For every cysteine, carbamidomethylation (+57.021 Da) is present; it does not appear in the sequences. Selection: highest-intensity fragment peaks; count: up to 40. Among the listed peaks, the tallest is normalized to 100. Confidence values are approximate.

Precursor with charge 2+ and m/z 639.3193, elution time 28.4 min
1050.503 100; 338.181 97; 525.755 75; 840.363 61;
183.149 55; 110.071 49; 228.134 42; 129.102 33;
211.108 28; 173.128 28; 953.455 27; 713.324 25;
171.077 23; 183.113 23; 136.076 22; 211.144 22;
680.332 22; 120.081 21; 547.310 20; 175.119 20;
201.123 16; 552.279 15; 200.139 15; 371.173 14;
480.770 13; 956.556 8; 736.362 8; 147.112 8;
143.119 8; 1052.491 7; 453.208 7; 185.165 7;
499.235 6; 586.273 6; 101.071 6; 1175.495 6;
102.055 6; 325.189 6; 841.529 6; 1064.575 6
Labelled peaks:
mz,ion
101.07,immonium Q
136.08,immonium Y
175.12,y1
183.15,int(PL-CO)
200.14,a2
211.11,b2-NH3
211.14,int(PL)
228.13,b2
325.19,b3
338.18,y2
371.17,int(PLC)
453.21,y3
499.24,int(PLCQ)
525.76,y8²⁺
552.28,y4
680.33,y5
713.32,int(PLCQVD)
840.36,y6
953.46,y7
1050.50,y8
Putative peptide: LNPLCQVDYR (0.99)
Modifications: only the fixed ones; Calculated mass: 1276.6234 Da; Error: +0.5 ppm; Share of listed intensity explained: 69%; Observed mass: 1276.624 Da

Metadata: Origin (species): Homo sapiens. The sample: run type: fraction series; strain: Hep3B; material: cells; health: hepatocellular carcinoma; method: Q Exactive, data-dependent LC-MS/MS; fraction: fraction 7. MS2 fragmentation method: HCD.